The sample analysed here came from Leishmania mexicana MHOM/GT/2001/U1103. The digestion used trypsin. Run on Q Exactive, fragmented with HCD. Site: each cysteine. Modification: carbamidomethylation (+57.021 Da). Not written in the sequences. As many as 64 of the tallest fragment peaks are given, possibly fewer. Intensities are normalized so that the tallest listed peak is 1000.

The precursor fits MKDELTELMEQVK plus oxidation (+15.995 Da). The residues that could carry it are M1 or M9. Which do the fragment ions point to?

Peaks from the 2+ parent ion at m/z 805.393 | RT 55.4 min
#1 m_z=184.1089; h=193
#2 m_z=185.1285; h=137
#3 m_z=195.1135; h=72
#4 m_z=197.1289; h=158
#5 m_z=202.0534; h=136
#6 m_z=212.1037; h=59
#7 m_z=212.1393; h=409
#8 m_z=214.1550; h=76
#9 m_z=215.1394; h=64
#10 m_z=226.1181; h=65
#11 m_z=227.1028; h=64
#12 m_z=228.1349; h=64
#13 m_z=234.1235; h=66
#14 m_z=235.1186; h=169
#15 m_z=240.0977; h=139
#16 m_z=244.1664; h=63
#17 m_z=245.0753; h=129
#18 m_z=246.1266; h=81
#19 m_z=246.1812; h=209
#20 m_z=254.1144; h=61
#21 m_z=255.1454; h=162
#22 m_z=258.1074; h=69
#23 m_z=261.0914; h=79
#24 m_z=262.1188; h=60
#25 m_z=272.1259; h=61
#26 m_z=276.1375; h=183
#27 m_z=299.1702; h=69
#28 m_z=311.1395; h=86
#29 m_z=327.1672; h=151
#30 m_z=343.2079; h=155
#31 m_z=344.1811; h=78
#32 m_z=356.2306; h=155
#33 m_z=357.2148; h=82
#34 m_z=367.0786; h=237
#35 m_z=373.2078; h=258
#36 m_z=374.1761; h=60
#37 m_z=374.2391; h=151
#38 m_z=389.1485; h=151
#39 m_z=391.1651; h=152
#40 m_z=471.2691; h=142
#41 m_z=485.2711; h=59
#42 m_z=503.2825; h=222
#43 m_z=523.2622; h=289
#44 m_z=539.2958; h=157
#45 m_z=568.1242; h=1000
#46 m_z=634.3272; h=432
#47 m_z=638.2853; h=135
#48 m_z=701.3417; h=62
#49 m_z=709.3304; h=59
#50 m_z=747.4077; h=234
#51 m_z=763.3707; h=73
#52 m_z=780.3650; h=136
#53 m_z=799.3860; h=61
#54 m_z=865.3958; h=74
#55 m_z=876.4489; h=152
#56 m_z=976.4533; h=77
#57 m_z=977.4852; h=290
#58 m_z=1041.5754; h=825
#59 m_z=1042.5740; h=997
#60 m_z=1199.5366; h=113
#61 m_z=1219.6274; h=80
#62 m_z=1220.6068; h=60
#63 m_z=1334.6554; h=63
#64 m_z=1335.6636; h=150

Result: site M1, M(+15.99)KDELTELMEQVK. Agreement with b2 at 276.1375, y5 at 634.3272 and y6 at 747.4077 is found for M1 but not for M9.

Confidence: confident
Identified fragments:
ion	m/z
b2-CH4SO	212.1393
y2	246.1812
b2	276.1375
b3-CH4SO	327.1672
ELT internal	344.1811
y3-H2O	356.2306
y3-NH3	357.2148
ELM internal	374.1761
y3	374.2391
MEQ internal	389.1485
b3	391.1651
y4-H2O	485.2711
y4	503.2825
y5	634.3272
y6	747.4077
b7-CH4SO	799.3860
y7	876.4489
y10	1219.6274
y11	1334.6554